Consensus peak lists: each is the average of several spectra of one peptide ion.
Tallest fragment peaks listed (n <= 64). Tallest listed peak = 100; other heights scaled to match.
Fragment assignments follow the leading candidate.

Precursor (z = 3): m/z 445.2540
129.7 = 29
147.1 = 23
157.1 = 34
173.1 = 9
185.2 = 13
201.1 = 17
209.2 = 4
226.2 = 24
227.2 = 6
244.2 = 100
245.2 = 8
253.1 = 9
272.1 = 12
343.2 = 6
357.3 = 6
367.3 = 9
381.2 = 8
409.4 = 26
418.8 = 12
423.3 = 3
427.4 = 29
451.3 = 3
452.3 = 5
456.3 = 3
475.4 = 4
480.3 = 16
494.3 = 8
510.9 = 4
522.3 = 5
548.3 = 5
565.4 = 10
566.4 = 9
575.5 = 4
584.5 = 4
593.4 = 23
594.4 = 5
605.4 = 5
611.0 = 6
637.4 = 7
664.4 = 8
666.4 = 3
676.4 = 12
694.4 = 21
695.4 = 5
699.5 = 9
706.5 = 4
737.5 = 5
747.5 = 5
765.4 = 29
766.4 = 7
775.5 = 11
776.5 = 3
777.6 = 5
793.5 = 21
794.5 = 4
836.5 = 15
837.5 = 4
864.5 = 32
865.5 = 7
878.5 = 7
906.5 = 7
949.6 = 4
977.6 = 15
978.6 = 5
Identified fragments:
147.1: y1
244.2: y2
357.3: y3
456.3: y4
584.5: y6
699.5: y7
836.5: y8
418.8: y8²⁺
949.6: y9
475.4: y9²⁺
510.9: y10²⁺
575.5: y11²⁺
611.0: y12²⁺
185.2: b2
878.5: b9
977.6: b10
226.2: y2-H2O
157.1: a2
480.3: b5-H2O or b10-H2O²⁺
837.5: y8 M+1
978.6: b10 M+1
Candidate peptides:
* LAEALHDGAVIPK (confidence 0.99)
Formula: C60H100N16O18; Calculated mass: 1332.7402 Da; Explained intensity: 41%; Bonds covered: 11 of 12; Order not fixed by the main ion series: G8-A9

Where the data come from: The origin of the sample is Zea mays. How were the ions fragmented? By HCD. Fragment m/z values are accurate only to about 0.5.